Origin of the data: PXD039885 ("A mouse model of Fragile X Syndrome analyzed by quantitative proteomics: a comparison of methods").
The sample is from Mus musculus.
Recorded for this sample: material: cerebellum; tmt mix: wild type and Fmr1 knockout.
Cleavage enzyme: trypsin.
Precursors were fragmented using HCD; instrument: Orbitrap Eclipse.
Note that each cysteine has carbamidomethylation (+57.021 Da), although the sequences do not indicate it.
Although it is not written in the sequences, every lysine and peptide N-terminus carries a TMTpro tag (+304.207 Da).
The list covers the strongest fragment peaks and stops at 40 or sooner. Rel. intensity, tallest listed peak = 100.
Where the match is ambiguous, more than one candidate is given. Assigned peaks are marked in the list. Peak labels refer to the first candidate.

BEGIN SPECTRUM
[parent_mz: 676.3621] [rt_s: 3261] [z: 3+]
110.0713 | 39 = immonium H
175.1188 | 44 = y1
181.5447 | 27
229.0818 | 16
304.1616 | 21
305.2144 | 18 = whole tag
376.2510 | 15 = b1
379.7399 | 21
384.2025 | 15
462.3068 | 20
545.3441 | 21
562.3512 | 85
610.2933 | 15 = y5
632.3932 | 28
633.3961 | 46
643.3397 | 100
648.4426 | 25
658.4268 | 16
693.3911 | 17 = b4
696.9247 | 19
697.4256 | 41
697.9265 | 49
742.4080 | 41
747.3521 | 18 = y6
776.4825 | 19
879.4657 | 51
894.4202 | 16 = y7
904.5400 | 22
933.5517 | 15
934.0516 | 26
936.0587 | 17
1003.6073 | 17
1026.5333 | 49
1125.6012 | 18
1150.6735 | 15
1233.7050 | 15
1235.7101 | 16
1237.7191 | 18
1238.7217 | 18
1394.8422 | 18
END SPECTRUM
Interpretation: AM(ox)VALIDVFHQYSGR (strong)
Molecular formula: C85[13C]7H144N22[15N]2O25S | Monoisotopic mass: 2026.0631 Da | Intensity explained: 16% | Bond coverage: 6 of 14 | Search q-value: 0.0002 | Stretches of unproven order: M2-A4, L5-V8, Q11-G14
Looks chimeric with: ASVITQVFHVPLEER/3 at m/z 677.05, with y2 304.16, b3 562.35, y5 643.34, y6 742.41, b5 776.48, y7 879.47, b6 904.54, b7 1003.61, y8 1026.53, y9 1125.60, b8 1150.67